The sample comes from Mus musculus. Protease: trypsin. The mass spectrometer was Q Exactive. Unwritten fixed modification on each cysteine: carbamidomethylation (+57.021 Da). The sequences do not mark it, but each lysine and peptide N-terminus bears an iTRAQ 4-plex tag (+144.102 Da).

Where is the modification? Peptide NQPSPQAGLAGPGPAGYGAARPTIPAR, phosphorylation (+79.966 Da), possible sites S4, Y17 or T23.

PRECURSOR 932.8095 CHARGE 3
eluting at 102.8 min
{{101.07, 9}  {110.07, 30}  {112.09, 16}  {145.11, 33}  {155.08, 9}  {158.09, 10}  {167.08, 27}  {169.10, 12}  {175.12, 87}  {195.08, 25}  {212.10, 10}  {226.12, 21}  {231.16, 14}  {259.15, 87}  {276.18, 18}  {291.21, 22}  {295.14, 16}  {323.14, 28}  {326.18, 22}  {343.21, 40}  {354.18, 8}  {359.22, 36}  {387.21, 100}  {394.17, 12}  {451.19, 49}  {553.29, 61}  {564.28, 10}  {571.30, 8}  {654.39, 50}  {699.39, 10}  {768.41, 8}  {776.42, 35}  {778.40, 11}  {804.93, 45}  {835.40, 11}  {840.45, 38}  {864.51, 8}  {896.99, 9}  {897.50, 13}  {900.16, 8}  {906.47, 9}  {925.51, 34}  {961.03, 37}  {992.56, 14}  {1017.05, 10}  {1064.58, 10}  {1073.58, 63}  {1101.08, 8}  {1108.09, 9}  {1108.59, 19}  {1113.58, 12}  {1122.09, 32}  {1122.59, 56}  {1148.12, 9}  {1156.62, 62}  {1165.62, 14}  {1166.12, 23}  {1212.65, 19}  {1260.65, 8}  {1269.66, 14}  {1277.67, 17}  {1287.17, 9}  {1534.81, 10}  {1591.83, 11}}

NQPS(+79.97)PQAGLAGPGPAGYGAARPTIPAR, with S4 as the site. With the modification on S4 there is a fit to y17++ at 804.93, y18++ at 840.45 and y23++ at 1073.58; with it on Y17 there is not. Modification at S4 explains y6 at 654.39, y17++ at 804.93 and y23++ at 1073.58; modification at T23 does not.

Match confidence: 0.99
Fragment assignments: imm. Q at 101.07, imm. R-NH3 at 112.09, tag ion at 145.11, internal GP at 155.08, y1-NH3 at 158.09, internal PA at 169.10, y1 at 175.12, internal GPG at 212.10, internal QP at 226.12, a1 at 231.16, b1 at 259.15, y3-NH3 at 326.18, y3 at 343.21, internal PQAG at 354.18, a2 at 359.22, b2 at 387.21, b4-H3PO4 at 553.29, y6 at 654.39, y14++ at 699.39, y16++ at 776.42, b6-H3PO4 at 778.40, y17++ at 804.93, y18++ at 840.45, y8-NH3 at 864.51, y19++ at 896.99, y19++ isotope at 897.50, prec-H3PO4+++ at 900.16, y20++ at 925.51, y21++ at 961.03, y10-NH3 at 992.56, y23-H2O++ at 1064.58, y23++ at 1073.58, y24-H3PO4++ at 1108.09, y24-H3PO4++ isotope at 1108.59, y25-H3PO4++ at 1156.62, y12-NH3 at 1212.65, y16-NH3 at 1534.81, y17-NH3 at 1591.83